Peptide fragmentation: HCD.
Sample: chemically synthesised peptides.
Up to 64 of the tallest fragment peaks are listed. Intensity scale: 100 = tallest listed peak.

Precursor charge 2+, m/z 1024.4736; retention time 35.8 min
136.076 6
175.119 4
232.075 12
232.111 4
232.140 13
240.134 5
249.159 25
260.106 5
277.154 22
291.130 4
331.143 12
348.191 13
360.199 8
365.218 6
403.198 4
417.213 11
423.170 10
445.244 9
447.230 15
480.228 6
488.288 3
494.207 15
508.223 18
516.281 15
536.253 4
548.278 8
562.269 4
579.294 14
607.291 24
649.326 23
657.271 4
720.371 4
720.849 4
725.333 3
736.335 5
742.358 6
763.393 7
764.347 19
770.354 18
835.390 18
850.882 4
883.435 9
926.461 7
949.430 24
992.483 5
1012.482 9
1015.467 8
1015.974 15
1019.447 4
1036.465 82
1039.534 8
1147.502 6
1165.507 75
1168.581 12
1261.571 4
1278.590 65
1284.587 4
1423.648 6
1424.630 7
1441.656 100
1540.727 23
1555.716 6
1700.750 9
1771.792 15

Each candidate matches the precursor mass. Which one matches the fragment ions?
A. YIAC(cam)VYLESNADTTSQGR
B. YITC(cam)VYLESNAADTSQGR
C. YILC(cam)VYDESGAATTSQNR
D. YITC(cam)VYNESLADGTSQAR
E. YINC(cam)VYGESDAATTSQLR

Select A (YIAC(cam)VYLESNADTTSQGR). b and y ions with a match: 25 for A, 7 for B, 6 for C, 3 for D and 3 for E.

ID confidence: very strong
Ion assignments: 136.076 imm(Y), 175.119 y1, 232.075 int AC(cam), 232.111 int C(cam)V-CO, 232.140 y2, 249.159 a2, 260.106 int C(cam)V, 277.154 b2, 331.143 int AC(cam)V, 348.191 b3, 360.199 y3, 423.170 int C(cam)VY, 447.230 y4, 480.228 a4, 494.207 int AC(cam)VY, 508.223 b4, 536.253 int C(cam)VYL, 548.278 y5, 579.294 a5, 607.291 b5, 649.326 y6, 742.358 a6, 764.347 y7, 770.354 b6, 835.390 y8, 850.882 y15(2+), 883.435 b7, 949.430 y9, 1012.482 b8, 1015.467 precursor-H2O(2+), 1015.974 precursor-H2O(2+) isotope, 1019.447 y10-NH3, 1036.465 y10, 1147.502 y11-H2O, 1165.507 y11, 1261.571 y12-NH3, 1278.590 y12, 1284.587 b11, 1423.648 y13-H2O, 1424.630 y13-NH3, 1441.656 y13, 1540.727 y14, 1700.750 y15, 1771.792 y16